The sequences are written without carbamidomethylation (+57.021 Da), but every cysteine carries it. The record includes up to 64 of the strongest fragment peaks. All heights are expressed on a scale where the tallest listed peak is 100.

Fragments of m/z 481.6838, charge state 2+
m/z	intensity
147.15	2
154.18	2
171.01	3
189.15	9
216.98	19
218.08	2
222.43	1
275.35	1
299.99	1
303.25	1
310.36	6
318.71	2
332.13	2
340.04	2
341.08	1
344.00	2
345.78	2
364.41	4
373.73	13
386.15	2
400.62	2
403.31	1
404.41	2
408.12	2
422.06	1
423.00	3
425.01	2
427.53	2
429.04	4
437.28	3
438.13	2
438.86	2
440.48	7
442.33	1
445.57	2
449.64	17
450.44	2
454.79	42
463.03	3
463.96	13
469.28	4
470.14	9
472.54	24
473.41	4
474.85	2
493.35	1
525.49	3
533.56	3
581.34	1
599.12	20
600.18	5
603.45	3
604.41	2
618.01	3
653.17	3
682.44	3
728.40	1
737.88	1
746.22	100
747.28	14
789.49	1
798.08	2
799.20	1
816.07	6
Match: SEM(ox)ECYK
Posterior probability: 0.99
Precursor mass error: +1.0 ppm; Matched intensity: 55%; Backbone bonds with an ion: 5 of 6; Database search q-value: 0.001; Residues the ladder does not order: S1-E2
Interpreted peaks:
189.15 a2+
216.98 b2+
373.73 y5++
470.14 y3+
472.54 precursor-H2O++
599.12 y4+
600.18 y4+ 13C
653.17 b5+
746.22 y5+
747.28 y5+ 13C
798.08 b6-H2O+
799.20 b6-H2O+ 13C
816.07 b6+

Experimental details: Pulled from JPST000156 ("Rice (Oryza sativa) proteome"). Biological source: Oryza sativa. The sample: material: undifferentiated cultured cells; extract: tryptic digest; fraction: SCX fraction 2. Enzyme used for proteolysis: trypsin. Spectrometer: LTQ Orbitrap. Low-resolution MS/MS; allow 0.5 m/z on fragment masses.